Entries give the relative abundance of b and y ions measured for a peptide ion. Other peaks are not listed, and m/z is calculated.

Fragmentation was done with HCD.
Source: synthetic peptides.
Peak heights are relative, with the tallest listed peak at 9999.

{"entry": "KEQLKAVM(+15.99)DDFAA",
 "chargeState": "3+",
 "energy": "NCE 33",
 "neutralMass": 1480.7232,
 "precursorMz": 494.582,
 "mzs": [161.092,258.145,386.203,399.248,472.765,499.287,530.279,587.792,627.382,661.326,696.845,698.420,797.488,944.523,1059.550,1174.577],
 "intensities": [2900,500,700,500,1000,1500,2099,9999,800,1600,200,700,500,300,200,400],
 "ann": ["y2","b2","b3","b7++","b8++","b4","b9++","b10++","b5","b11++","b12++","b6","b7","b8","b9","b10"]}

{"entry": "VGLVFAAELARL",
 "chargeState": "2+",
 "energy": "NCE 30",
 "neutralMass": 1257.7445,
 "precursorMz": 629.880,
 "mzs": [132.102,157.097,270.181,288.203,359.240,369.250,372.224,445.758,472.324,516.318,587.355,601.367,672.404,743.441,890.509,989.578,1102.662,1159.683],
 "intensities": [300,500,6498,500,700,1200,400,200,900,300,200,1400,3401,5200,9999,2700,200,700],
 "ann": ["y1","b2","b3","y2","y3","b4","y7++","y8++","y4","b5","b6","y5","y6","y7","y8","y9","y10","y11"]}

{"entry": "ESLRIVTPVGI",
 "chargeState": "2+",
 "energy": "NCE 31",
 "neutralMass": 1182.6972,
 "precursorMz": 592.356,
 "mzs": [132.102,189.123,217.082,288.192,385.245,400.237,448.764,486.292,498.298,526.809,599.351,698.420,799.467,854.546,896.520,995.588,1052.610],
 "intensities": [2300,8398,100,500,5800,800,3000,2400,400,700,600,3601,9999,300,100,8700,3200],
 "ann": ["y1","y2","b2","y3","y4","b7++","b8++","y5","b9++","b10++","b5","b6","b7","y8","b8","b9","b10"]}

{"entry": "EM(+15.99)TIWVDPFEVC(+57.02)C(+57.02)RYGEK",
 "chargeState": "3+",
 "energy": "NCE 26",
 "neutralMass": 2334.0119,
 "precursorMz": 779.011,
 "mzs": [147.113,277.085,378.133,491.217,600.760,722.821,780.334,829.869,922.908,972.403,979.450,1029.974,1071.471,1200.514,1444.635,1559.662],
 "intensities": [200,900,600,300,200,5200,2900,3899,9999,300,1300,1999,300,100,600,300],
 "ann": ["y1","b2","b3","b4","y9++","y11++","y12++","y13++","y14++","y7","y15++","y16++","y8","y9","y11","y12"]}

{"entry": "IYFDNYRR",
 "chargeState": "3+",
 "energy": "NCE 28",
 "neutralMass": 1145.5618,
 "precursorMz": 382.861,
 "mzs": [175.119,277.155,304.667,362.180,435.714,517.246,723.353],
 "intensities": [900,200,4099,700,7499,9999,100],
 "ann": ["y1","b2","y4++","y5++","y6++","y7++","y5"]}

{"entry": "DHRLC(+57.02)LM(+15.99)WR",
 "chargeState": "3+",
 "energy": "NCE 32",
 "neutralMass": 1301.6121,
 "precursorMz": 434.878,
 "mzs": [175.119,205.101,253.093,261.643,341.658,361.198,391.178,398.200,409.194,471.718,508.234,522.278,525.770,594.300,621.318,682.309,781.348,795.393,894.432],
 "intensities": [6137,4772,8407,1590,8861,9999,1136,2727,5000,682,5000,1817,7953,1363,2273,3181,909,909,227],
 "ann": ["y1","b3++","b2","b4++","b5++","y2","y5++","b6++","b3","b7++","y3","b4","y7++","y8++","y4","b5","y5","b6","y6"]}

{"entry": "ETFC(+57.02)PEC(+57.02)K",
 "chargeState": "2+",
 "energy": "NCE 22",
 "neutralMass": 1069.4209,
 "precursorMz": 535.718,
 "mzs": [147.113,231.098,307.143,347.138,420.673,436.186,471.196,533.239,538.197,693.269,840.338],
 "intensities": [300,600,700,900,1700,200,200,9999,200,1999,1600],
 "ann": ["y1","b2","y2","y5++","y6++","y3","y7++","y4","b4","y5","y6"]}

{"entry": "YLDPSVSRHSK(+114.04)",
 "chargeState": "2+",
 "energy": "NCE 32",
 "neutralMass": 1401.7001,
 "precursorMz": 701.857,
 "mzs": [261.156,277.155,348.188,392.182,457.744,485.247,506.270,563.784,620.326,641.348,728.380,827.448,914.480,1011.533,1055.527,1126.560,1239.644],
 "intensities": [700,1600,800,1400,600,600,9999,2500,700,400,2300,1100,1899,8700,400,3300,300],
 "ann": ["y1","b2","y2","b3","y7++","y3","y8++","y9++","y10++","y4","y5","y6","y7","y8","b9","y9","y10"]}

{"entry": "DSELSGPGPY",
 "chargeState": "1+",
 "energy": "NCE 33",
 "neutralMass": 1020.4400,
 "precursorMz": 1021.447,
 "mzs": [203.066,279.134,332.109,336.155,433.208,445.193,490.230,577.262],
 "intensities": [300,9999,900,3401,6601,200,2600,400],
 "ann": ["b2","y2","b3","y3","y4","b4","y5","y6"]}

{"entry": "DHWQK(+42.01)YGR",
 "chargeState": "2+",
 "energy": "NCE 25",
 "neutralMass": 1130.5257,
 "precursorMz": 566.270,
 "mzs": [175.119,232.140,253.093,395.204,439.172,440.227,508.757,565.309,567.231,693.368,737.337,879.447,900.400],
 "intensities": [200,800,9999,1200,2400,200,4599,1700,900,4299,800,9999,400],
 "ann": ["y1","y2","b2","y3","b3","y6++","y7++","y4","b4","y5","b5","y6","b6"]}